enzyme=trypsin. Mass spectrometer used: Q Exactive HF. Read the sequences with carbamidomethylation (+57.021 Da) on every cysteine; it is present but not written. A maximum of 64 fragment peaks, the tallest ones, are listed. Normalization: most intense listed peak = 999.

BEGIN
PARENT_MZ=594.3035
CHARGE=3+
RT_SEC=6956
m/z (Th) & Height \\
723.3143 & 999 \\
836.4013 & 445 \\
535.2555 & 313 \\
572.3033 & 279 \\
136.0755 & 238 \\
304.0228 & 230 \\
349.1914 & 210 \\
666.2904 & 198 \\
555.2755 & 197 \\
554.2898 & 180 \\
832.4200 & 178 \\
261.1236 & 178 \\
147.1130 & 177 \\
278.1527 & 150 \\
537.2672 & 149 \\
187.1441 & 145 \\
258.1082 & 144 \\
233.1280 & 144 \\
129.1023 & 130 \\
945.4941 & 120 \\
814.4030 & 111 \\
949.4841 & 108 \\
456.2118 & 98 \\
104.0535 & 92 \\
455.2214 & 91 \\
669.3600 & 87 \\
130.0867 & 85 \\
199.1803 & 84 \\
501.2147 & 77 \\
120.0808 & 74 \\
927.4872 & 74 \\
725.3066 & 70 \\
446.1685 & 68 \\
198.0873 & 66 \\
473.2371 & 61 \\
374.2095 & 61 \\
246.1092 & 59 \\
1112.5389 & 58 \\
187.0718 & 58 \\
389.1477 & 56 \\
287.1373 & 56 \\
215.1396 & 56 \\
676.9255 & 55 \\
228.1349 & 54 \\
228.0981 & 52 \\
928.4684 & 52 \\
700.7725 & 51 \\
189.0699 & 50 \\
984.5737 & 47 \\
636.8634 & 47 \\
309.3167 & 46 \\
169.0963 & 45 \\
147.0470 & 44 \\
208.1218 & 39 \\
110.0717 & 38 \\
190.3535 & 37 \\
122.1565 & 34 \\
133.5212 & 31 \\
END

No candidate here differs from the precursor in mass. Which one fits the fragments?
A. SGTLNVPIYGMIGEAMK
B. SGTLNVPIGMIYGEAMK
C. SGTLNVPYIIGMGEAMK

C, sequence SGTLNVPYIIGMGEAMK.

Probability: 0.99
Matched peaks: 104.0535 immonium M, 129.1023 y1-H2O+, 130.0867 y1-NH3+, 136.0755 immonium Y, 147.1130 y1+, 187.0718 int GE, 187.1441 int TL-CO, 189.0699 int GM, 215.1396 int TL, 228.0981 b3-H2O+, 228.1349 int LN, 246.1092 b3+, 258.1082 int GEA, 261.1236 y2-NH3+, 278.1527 y2+, 349.1914 y3+, 374.2095 int PYI, 389.1477 int MGEA, 455.2214 b5-H2O+, 456.2118 b5-NH3+, 473.2371 b5+, 535.2555 y5+, 554.2898 b6-H2O+, 555.2755 b6-NH3+, 572.3033 b6+, 666.2904 y6+, 669.3600 b7+, 723.3143 y7+, 814.4030 b8-H2O+, 832.4200 b8+, 836.4013 y8+, 927.4872 b9-H2O+, 928.4684 b9-NH3+, 945.4941 b9+, 949.4841 y9+, 1112.5389 y10+